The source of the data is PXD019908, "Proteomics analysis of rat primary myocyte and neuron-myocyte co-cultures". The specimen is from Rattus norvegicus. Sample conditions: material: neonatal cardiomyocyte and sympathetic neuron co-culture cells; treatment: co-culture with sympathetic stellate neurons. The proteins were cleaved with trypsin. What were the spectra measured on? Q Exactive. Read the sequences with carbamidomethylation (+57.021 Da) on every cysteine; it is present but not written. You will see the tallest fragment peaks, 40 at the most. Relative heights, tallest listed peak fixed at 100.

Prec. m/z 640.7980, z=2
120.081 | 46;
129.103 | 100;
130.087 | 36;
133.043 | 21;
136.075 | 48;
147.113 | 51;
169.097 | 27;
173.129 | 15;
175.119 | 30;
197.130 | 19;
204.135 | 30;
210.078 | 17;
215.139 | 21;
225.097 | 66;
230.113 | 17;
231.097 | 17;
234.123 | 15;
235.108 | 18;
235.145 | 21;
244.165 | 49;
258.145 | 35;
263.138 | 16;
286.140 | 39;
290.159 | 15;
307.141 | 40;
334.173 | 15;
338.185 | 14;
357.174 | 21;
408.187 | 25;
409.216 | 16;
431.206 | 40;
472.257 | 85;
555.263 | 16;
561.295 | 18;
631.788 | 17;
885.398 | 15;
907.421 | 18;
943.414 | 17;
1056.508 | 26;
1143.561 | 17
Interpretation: HSLASTEFTCK
Conf.: firm, 99%
Formula: C54H85N15O19S
Calculated mass: 1279.5867 Da
Precursor mass error: -4.1 ppm
Cleavages seen: 7 of 10
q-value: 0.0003
Protein match: Netrin receptor UNC5B (Unc5b, O08722)
Location: 799-809
Organism: Rattus norvegicus
Neutral mass: 1279.581 Da
Order taken from the database: H1-S2, S5-E7
Fragment matches: 147.113 -> y1, 307.141 -> y2, 408.187 -> y3, 555.263 -> y4, 943.414 -> y8, 1056.508 -> y9, 225.097 -> b2, 338.185 -> b3, 409.216 -> b4, 129.103 -> y1-18, 130.087 -> y1-17, 631.788 -> p-18^2+, 120.081 -> F immonium, 133.043 -> C(cam) immonium